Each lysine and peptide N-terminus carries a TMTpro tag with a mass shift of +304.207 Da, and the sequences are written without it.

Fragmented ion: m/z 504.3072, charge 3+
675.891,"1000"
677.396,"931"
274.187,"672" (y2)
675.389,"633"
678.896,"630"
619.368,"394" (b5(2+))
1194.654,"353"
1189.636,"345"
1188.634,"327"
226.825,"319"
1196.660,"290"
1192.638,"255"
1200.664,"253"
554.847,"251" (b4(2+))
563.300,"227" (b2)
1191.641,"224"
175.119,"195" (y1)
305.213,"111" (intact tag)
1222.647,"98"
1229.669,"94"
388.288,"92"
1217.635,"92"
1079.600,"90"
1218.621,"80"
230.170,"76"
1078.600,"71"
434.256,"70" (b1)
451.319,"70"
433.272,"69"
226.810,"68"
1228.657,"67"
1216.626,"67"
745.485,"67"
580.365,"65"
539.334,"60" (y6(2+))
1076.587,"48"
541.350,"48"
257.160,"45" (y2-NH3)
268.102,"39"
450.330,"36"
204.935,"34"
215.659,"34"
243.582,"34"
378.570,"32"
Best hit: EEIKEVR (prob. 95%)
Formula: C54[13C]14H117N13[15N]4O20
Monoisotopic mass: 1509.9012 Da
Share of listed intensity explained: 22%
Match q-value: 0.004
Residues whose order the peaks leave open: I3-K4

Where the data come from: Digestion: trypsin. Data were collected on Orbitrap Fusion Lumos.